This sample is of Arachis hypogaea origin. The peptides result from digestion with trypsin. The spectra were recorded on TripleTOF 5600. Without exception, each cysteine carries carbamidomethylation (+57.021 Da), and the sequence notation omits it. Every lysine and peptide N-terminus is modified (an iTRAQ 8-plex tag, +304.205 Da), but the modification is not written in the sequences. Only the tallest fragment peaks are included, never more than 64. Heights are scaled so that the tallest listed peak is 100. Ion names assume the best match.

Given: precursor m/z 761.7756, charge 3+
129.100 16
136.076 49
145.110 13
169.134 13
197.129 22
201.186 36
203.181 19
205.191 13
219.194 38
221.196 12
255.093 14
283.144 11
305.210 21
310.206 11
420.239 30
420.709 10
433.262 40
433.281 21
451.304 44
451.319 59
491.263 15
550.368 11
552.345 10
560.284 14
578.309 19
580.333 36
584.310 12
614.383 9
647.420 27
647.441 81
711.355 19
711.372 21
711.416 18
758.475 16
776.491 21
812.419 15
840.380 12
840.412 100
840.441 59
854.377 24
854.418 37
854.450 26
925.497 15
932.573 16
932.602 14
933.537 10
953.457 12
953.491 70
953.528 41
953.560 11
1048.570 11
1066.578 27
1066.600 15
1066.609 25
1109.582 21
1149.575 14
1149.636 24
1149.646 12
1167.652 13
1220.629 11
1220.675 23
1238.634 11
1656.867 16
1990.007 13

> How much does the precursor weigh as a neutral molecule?
Evaluating 3 × (m/z − 1.00728) gives 2282.305 Da.

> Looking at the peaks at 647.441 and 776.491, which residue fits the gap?
Delta = 129.050; match: glutamate (E) (residue mass 129.043).

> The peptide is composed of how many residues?
15 amino acid residues.

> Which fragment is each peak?
451.319 = y1 +K, 647.441 = y3 +PV, 776.491 = y4 +E, 932.573 = y6 +GV, 580.333 = b2 +QF, 711.372 = b3 +M, 840.412 = b4 +E, 953.491 = b5 +I, 1066.600 = b6 +L, 1167.652 = b7 +T, 758.475 = y4-H2O, 1048.570 = b6-H2O, 1149.636 = b7-H2O, 1220.675 = b8-H2O, 552.345 = a2

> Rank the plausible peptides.
QFMEILTALGVEPVK 99%

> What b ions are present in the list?
b2, b3, b4, b5, b6 and b7.

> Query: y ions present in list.
y1, y3, y4 and y6.

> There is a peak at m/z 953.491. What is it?
At m/z 953.491 the ion is b5, which denotes the first 5 residues (QFMEI), charge 1+.